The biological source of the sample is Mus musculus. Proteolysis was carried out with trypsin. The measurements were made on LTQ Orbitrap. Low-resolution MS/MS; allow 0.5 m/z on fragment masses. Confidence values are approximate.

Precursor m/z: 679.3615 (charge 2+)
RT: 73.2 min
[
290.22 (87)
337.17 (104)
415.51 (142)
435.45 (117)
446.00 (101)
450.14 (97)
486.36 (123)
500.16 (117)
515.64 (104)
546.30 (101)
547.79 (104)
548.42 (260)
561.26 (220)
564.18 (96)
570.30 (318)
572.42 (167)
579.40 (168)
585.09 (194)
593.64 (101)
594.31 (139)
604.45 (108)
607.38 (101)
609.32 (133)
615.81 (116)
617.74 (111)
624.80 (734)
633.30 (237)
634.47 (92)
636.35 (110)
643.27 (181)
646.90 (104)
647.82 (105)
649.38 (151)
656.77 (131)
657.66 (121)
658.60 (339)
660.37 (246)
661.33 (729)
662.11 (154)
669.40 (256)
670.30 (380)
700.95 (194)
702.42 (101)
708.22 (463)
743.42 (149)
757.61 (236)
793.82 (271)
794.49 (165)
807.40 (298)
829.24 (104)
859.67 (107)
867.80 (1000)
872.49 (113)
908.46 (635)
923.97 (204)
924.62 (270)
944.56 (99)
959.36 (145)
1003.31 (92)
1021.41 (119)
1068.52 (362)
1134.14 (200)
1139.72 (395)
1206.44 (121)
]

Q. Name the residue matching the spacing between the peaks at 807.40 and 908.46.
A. The separation is 101.06, consistent with threonine (T) at residue mass 101.05.

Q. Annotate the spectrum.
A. b3+ = 290.22 | y3+ = 337.17 | b4+ or y4+ = 450.14 | y5-H2O+ or y10-H2O++ = 561.26 | y10++ = 570.30 | y5+ = 579.40 | precursor-H2O++ = 670.30 | y6+ = 708.22 | y7+ = 807.40 | y8+ = 908.46 | b9-H2O+ = 1003.31 | b9+ = 1021.41 | y9+ = 1068.52 | y10+ = 1139.72

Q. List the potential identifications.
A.
1. FAAC[Carbamidomethyl]TVEEILAK[Label:13C(6)]: almost certain

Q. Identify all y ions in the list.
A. y3, y5, y6, y7, y8, y9 and y10.

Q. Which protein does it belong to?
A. 182 kDa tankyrase-1-binding protein (Tnks1bp1, P58871), residues 156 to 167.

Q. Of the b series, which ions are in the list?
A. b3 and b9.